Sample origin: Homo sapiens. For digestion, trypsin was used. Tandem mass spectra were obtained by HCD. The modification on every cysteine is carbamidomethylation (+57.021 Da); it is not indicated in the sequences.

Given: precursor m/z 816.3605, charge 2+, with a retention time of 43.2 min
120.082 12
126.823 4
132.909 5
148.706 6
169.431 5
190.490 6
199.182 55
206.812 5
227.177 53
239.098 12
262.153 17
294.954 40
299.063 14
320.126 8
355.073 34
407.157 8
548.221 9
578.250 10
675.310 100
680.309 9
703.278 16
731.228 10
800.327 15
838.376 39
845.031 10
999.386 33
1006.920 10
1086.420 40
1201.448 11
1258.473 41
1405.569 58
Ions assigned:
y2 +SR 262.153
y8 999.386
y9 +S 1086.420
y10 +D 1201.448
y11 +G 1258.473
y12^2 +F 703.278
b2 +IL 227.177
a2 199.182
internal FGD 320.126
internal FGDS 407.157
imm F 120.082
Ranked matches:
1) ILFGDSCYPSN(+0.98)DSR, 0.90
Calculated monoisotopic mass: 1630.6933 Da; Bonds covered: 6 of 13; Taxon: Homo sapiens; Measured neutral mass: 1630.706 Da; Residues the ladder does not order: C7-D12, S13-R14